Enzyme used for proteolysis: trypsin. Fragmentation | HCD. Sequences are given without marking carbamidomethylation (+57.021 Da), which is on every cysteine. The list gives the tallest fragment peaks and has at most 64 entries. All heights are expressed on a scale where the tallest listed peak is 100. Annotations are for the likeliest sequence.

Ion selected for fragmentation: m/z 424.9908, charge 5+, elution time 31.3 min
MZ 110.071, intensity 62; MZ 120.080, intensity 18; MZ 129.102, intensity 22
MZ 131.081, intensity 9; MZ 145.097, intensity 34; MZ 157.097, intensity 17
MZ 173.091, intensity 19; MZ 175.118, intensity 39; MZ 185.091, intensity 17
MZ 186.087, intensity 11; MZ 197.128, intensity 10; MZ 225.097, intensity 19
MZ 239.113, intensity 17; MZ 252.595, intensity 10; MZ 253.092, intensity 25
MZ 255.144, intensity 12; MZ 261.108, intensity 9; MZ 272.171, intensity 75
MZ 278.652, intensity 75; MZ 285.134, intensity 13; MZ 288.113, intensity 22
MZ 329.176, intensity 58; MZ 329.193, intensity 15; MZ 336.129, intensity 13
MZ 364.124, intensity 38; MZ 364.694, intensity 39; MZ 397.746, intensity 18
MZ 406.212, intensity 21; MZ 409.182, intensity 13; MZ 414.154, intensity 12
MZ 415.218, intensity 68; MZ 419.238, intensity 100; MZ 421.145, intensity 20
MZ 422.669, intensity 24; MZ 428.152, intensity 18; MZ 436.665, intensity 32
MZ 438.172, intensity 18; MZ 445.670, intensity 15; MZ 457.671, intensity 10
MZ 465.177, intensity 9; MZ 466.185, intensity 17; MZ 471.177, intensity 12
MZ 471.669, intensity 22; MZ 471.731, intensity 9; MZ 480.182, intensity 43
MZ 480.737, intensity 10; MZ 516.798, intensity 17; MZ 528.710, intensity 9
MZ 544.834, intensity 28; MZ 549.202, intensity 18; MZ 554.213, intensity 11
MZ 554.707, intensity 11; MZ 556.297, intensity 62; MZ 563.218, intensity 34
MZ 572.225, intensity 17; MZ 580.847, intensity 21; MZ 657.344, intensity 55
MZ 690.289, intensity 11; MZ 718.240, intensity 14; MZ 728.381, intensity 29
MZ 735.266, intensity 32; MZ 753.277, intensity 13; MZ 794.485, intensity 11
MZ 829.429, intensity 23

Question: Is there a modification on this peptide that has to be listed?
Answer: Yes, the peptide is modified: deamidation on N2.

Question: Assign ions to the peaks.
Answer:
- 175.12: y1
- 272.17: y2
- 419.24: y3
- 556.30: y4
- 278.65: y4^2
- 657.34: y5
- 329.18: y5^2
- 728.38: y6
- 364.69: y6^2
- 829.43: y7
- 415.22: y7^2
- 480.74: y8^2
- 753.28: b7
- 445.67: b8^2
- 255.14: y2-NH3
- 406.21: y7-H2O^2
- 471.73: y8-H2O^2
- 364.12: b3-H2O
- 421.15: b4-H2O
- 549.20: b5-H2O
- 735.27: b7-H2O
- 436.67: b8-H2O^2
- 480.18: b9-H2O^2
- 528.71: b10-H2O^2
- 572.23: b11-H2O^2
- 145.10: TA-CO internal
- 157.10: SP-CO internal
- 173.09: TA internal
- 185.09: SP internal
- 186.09: GQ internal
- 225.10: HS internal
- 239.11: TH internal
- 253.09: N[+0.9840]H internal
- 285.13: HF internal
- 409.18: HSPS internal
- 438.17: N[+0.9840]HGQ internal
- 110.07: immonium H
- 120.08: immonium F

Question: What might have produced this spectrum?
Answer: EN[+0.9840]HGQADHSPSMTATHFPR
Conf.: 0.90
Close rivals: ENHGQ[+0.9840]ADHSPSMTATHFPR (prob. 0.10)

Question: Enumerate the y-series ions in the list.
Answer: y1, y2, y3, y4, y5, y6, y7 and y8.

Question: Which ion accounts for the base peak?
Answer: The ion at m/z 419.238 is y3, corresponding to the last 3 residues (FPR), charge 1+.